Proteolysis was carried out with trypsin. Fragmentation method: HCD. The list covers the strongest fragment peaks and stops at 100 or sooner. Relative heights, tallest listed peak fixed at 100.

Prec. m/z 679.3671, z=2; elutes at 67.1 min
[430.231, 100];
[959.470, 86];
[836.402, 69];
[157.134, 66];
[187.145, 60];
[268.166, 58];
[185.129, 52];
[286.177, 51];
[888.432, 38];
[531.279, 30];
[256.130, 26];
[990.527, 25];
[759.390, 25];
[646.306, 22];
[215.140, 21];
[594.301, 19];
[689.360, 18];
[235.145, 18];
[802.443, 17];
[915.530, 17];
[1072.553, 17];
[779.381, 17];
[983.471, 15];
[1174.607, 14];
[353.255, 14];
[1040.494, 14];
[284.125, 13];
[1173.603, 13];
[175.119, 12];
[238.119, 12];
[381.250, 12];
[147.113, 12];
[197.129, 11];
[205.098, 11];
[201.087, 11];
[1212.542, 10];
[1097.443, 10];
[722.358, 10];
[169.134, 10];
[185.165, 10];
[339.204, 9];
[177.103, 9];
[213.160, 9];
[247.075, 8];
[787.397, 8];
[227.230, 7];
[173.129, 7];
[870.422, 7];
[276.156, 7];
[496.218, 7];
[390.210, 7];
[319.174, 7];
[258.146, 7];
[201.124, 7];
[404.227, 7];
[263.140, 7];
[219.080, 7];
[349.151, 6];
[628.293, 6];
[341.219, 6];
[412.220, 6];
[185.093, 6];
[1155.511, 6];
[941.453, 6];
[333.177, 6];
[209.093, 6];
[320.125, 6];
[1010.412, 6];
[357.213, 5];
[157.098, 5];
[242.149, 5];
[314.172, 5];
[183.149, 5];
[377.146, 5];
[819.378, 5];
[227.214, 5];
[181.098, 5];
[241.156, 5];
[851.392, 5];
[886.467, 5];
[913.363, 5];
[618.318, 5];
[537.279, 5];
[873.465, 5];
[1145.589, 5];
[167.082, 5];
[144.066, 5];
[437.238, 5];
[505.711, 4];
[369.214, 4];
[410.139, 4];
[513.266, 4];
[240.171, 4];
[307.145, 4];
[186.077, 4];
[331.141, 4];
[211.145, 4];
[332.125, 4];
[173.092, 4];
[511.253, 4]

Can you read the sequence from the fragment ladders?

Precursor m/z = 679.3671, charge = 2+, neutral mass = 1356.720 Da.

y series read C-terminus first; origin at water plus a proton (19.018):
y1 147.113: +128.095 = K
y2 276.156: +129.043 = E
y3 333.177: +57.021 = G
y4 430.231: +97.054 = P
y5 531.279: +101.048 = T
y6 646.306: +115.027 = D
y7 759.390: +113.084 = L/I
y8 888.432: +129.042 = E
y9 959.470: +71.038 = A
y10 1072.553: +113.083 = L/I
y11 1173.603: +101.050 = T
Subtract the last y ion from the whole peptide (MH+): 184.12 = a gap that could be A + L/I

The b ions, taken from the N-terminus, build up from a proton (1.007):
b2 185.129: +184.122 = a gap that could be A + L/I
b3 286.177: +101.048 = T

Combined: [184.122]TLAELDTPGEK. These steps give only the mass of each gap. Any L could be I.

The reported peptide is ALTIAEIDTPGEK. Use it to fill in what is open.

AL weighs 184.121, for the gap of 184.122.
Its calculated mass is 1356.714 Da, and the precursor gives 1356.720.

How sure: confident
Marked peaks: 147.11 y1+, 157.13 a2+, 173.09 int AE-CO, 185.13 b2+, 187.15 int LT-CO, 197.13 int LT-H2O, 201.09 int AE, 215.14 int LT, 238.12 int TPG-H2O, 256.13 int TPG, 258.15 y2-H2O+, 268.17 b3-H2O+, 276.16 y2+, 284.13 int PGE, 286.18 b3+, 314.17 int IAE, 333.18 y3+, 381.25 b4-H2O+, 412.22 y4-H2O+, 430.23 y4+, 513.27 y5-H2O+, 531.28 y5+, 628.29 y6-H2O+, 646.31 y6+, 759.39 y7+, 870.42 y8-H2O+, 888.43 y8+, 941.45 y9-H2O+, 959.47 y9+, 1072.55 y10+, 1173.60 y11+, 1174.61 y11+ isotope